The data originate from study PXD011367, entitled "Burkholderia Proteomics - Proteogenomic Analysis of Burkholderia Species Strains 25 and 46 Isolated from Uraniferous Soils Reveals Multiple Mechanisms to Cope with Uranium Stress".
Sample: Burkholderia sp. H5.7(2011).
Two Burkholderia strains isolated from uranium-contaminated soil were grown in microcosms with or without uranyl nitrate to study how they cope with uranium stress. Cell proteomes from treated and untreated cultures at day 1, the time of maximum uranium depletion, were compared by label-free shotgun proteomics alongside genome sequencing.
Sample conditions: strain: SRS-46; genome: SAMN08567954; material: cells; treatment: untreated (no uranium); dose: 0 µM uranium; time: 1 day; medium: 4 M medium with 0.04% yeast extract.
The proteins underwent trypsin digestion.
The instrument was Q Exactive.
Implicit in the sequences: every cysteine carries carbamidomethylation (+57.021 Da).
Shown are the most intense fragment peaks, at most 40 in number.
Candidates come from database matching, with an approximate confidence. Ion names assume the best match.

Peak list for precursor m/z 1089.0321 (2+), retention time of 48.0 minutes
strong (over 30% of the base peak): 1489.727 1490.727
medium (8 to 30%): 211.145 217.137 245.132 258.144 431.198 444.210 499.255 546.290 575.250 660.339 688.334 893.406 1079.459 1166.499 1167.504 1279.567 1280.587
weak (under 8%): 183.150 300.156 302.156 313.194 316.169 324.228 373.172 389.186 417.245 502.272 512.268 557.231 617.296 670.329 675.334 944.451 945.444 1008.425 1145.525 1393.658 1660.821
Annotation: y4 (417.245) | y5 (546.290) | y6 (675.334) | y8 (893.406) | y9 (1008.425) | y10 (1079.459) | y11 (1166.499) | y12 (1279.567) | y14 (1489.727) | b2 (245.132) | b3 (316.169) | b4 (431.198) | b6 (575.250) | b7 (688.334) | y2-NH3 (258.144) | b6-H2O (557.231) | b7-H2O (670.329) | a2 (217.137) | a7 (660.339) | internal-LP-CO (183.150) | internal-LP (211.145) | internal-LAD (300.156) | internal-LPI (324.228) | internal-DSGL (373.172) | y11+i (1167.504)
Candidate peptides:
- MLADSGLPIISADSMEEAAQK (prob. 0.99)
PTMs: none; Molecular formula: C91H153N23O34S2; Precursor mass error: +4.8 ppm; Bonds covered: 13 of 20; Measured neutral mass: 2176.050 Da; Stretches of unproven order: M1-L2, S5-G6, P8-I9, S14-M15, A18-K21